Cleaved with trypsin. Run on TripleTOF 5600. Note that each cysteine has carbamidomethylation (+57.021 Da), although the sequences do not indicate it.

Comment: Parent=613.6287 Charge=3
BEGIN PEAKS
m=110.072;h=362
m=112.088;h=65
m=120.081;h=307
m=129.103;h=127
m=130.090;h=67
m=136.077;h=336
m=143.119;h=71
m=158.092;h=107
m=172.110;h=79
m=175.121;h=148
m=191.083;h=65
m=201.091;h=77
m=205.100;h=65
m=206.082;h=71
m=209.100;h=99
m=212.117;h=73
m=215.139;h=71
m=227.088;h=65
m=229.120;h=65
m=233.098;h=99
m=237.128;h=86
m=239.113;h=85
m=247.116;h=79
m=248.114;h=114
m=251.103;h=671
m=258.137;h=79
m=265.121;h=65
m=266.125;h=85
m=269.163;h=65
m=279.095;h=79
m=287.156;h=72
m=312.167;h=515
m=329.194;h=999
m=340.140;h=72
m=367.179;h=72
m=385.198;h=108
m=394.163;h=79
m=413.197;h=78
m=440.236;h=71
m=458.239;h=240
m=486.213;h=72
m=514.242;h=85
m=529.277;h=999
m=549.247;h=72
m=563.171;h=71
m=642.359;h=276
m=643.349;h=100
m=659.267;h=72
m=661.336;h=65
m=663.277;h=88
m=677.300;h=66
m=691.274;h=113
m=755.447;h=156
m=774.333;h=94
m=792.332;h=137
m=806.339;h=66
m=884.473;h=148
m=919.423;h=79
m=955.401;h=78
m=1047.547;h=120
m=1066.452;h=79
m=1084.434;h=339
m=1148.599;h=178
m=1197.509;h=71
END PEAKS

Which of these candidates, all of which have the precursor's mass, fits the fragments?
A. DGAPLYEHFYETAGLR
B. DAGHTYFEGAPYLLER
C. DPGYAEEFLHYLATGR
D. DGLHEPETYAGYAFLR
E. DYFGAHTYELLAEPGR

DYFGAHTYELLAEPGR, labeled E.

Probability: 99%
Peak labels: 110.072 [imm. H], 112.088 [imm. R-NH3], 120.081 [imm. F], 136.077 [imm. Y], 158.092 [y1-NH3], 175.121 [y1], 205.100 [int FG], 239.113 [int HT], 251.103 [a2], 265.121 [int TY], 266.125 [int GAH], 279.095 [b2], 312.167 [y3-NH3], 329.194 [y3], 394.163 [int TYE], 413.197 [int FGAH], 458.239 [y4], 529.277 [y5], 642.359 [y6], 691.274 [b6], 755.447 [y7], 774.333 [b7-H2O], 792.332 [b7], 884.473 [y8], 955.401 [b8], 1047.547 [y9], 1084.434 [b9], 1148.599 [y10], 1197.509 [b10]